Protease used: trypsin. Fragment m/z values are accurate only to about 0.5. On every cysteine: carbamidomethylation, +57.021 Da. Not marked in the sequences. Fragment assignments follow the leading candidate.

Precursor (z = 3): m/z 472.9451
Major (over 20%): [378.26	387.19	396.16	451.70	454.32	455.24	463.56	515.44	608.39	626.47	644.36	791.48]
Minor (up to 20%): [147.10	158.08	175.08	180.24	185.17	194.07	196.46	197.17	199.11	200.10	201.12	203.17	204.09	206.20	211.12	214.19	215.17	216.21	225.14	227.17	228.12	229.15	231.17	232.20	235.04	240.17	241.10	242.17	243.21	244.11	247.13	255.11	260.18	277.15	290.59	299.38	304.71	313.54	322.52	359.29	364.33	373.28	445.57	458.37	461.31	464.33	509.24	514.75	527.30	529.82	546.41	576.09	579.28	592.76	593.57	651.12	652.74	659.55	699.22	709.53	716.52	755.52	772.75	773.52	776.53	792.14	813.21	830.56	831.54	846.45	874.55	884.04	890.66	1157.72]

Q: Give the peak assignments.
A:
y1 147.10
y2-H2O 242.17
y2 260.18
y3 359.29
b6-H2O²⁺ 378.26
b6²⁺ 387.19
y7²⁺ 396.16
y8²⁺ 445.57
b7²⁺ 451.70
y4 458.37
b4-H2O 509.24
y5 515.44
b4 527.30
b9²⁺ 529.82
b10²⁺ 579.28
b5-H2O 608.39
b5 626.47
y6 or y11²⁺ 644.36
b6-H2O 755.52
b6 or y7-H2O 773.52
y7 791.48
y8 890.66

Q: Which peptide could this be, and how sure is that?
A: {"ERIQVFEGVVIK": 0.99}

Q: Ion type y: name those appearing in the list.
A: y1, y2, y3, y4, y5, y7 and y8.

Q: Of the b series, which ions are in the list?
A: b4, b5, b6, b7, b9 and b10.

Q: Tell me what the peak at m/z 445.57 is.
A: The ion at m/z 445.57 is y8²⁺, corresponding to the last 8 residues (VFEGVVIK), charge 2+.

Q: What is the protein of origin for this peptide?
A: Large ribosomal subunit protein bL19 (rplS, A6QGE1), residues 40 to 51.